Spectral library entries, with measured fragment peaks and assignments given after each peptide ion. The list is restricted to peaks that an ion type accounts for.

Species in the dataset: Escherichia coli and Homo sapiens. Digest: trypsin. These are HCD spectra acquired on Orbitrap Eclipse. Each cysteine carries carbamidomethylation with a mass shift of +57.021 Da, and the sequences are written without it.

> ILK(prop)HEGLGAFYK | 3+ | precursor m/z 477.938
```text
110.071;0.22 H immonium
120.081;1.00 F immonium
129.102;0.45 y1-H2O
130.086;0.20 y1-NH3
136.076;0.79 Y immonium
147.113;0.38 y1
199.181;0.74 a2
227.175;0.37 b2
298.213;0.17 int. LK(prop)
310.176;0.30 y2
322.188;0.25 int. K(prop)H
435.272;0.12 int. LK(prop)H
457.245;0.12 y3
511.259;0.35 y9++
585.303;0.28 y5
603.320;0.55 y10++
659.862;0.43 y11++
734.419;0.12 b6
755.408;0.27 y7
884.451;0.27 y8
1021.509;0.39 y9
```
Match confidence: probable

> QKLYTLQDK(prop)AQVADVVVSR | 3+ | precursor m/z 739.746
```text
120.081;0.10 b2-H2O++
136.076;0.13 Y immonium
175.119;0.11 y1
200.103;0.08 int. AQ
215.139;0.07 int. TL
228.134;0.04 int. QV
239.150;0.07 b2-H2O
240.134;0.10 b2-NH3
242.150;0.06 int. LQ
256.166;0.04 int. K(prop)A
262.151;0.11 y2
286.140;0.05 int. VAD
300.155;0.07 int. DK(prop)
353.219;0.05 b3-NH3
361.219;0.14 y3
370.245;0.06 b3
371.193;0.07 int. DK(prop)A
460.288;0.17 y4
477.772;0.08 y9-H2O++
516.281;0.07 b4-NH3
533.309;0.05 b4
559.357;0.30 y5
579.317;0.05 b9-NH3++
623.347;0.04 b10++
634.357;0.04 b5
674.384;0.37 y6
745.421;1.00 y7
844.488;0.59 y8
955.521;0.16 y9-NH3
972.545;0.42 y9
990.530;0.18 b8
1026.559;0.06 y10-NH3
1043.584;0.29 y10
1245.684;0.08 b10
1342.730;0.06 y12
```
Match confidence: probable